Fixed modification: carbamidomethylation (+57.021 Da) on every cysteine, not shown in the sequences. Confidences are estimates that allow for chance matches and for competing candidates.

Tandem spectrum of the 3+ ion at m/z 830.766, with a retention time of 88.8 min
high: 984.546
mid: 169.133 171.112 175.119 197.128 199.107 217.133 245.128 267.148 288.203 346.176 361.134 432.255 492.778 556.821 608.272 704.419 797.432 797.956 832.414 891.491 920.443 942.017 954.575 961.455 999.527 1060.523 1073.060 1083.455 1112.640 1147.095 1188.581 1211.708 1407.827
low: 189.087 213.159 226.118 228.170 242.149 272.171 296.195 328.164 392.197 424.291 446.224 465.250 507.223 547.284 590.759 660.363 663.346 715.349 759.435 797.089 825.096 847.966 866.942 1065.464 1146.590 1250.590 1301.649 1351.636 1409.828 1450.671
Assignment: TPFFDTSTGEPVVKPQVLDKER
Posterior probability: 99%
Modifications: none; Calculated monoisotopic mass: 2489.2802 Da; Explained intensity: 72%; Bonds covered: 16 of 21; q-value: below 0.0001; From protein: CENP-V/GFA domain-containing protein (SPO1290, Q5LTX0); Precursor neutral mass: 2489.276 Da; Order not fixed by the main ion series: T8-E10, P11-V12, P15-Q16, K20-E21
Explained peaks: 984.55: y8; 704.42: y12^2+; 432.26: y3; 1407.83: y12; 1073.06: y19^2+; 999.53: y18^2+; 171.11: a2; 1112.64: y9; 346.18: b3; 175.12: y1; 199.11: b2; 492.78: y8^2+; 1147.10: y20^2+ 13C; 1083.46: b10; 942.02: y17^2+; 245.13: int PF; 891.49: y16^2+; 197.13: int PV; 1211.71: y10; 217.13: int PF-28; 556.82: y9^2+; 169.13: int PV-28; 608.27: b5; 507.22: int PFFD; 296.20: int PVV; 228.17: int VK; 1146.59: y20^2+; 226.12: int PQ; 797.09: y21^3+; 847.97: y15^2+; 759.44: y6; 424.29: int PVVK; 213.16: int VL; 328.16: b3-18; 660.36: y5; 189.09: int TS; 825.10: p-17^3+; 392.20: int PFF; 547.28: y4

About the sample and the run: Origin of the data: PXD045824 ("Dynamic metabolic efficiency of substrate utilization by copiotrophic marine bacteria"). The study's record names Alteromonas macleodii and Ruegeria pomeroyi DSS-3. Sample conditions: strain: DSS-3; material: cells; medium: acetate. For digestion, trypsin was used. Instrument = Orbitrap Fusion.